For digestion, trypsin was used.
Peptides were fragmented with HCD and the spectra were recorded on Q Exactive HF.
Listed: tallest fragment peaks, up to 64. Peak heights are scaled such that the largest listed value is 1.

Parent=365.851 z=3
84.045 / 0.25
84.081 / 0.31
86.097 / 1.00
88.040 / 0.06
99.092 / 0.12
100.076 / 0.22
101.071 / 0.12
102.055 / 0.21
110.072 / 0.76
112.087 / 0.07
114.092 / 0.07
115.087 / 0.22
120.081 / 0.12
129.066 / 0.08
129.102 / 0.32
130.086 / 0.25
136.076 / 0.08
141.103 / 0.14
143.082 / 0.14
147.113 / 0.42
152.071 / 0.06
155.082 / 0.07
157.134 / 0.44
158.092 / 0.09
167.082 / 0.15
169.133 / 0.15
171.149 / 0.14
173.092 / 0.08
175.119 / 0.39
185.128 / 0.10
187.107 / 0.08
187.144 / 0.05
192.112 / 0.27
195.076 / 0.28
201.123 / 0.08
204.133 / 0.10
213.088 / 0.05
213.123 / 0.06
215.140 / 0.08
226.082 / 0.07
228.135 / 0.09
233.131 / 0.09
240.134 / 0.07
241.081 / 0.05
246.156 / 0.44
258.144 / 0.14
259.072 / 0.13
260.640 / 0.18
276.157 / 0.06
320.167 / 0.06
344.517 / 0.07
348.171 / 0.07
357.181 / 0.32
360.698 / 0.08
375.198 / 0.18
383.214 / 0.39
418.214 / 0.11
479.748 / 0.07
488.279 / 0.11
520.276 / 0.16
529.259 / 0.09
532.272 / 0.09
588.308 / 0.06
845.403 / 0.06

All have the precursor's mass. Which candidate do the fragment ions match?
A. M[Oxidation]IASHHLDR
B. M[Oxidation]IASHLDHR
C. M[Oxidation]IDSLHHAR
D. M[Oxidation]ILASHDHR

Pick C, M[Oxidation]IDSLHHAR. Matches (b and y ions) = 2 for A, 2 for B, 8 for C and 3 for D.

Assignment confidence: confident
Identified fragments: 86.097 -> L/I immonium, 88.040 -> D immonium, 110.072 -> H immonium, 112.087 -> R-NH3 immonium, 158.092 -> y1-NH3+, 175.119 -> y1+, 192.112 -> y3++, 233.131 -> a2+, 246.156 -> y2+, 260.640 -> y4++, 344.517 -> parent-CH4SO+++, 360.698 -> y6++, 383.214 -> y3+, 418.214 -> y7++, 520.276 -> y4+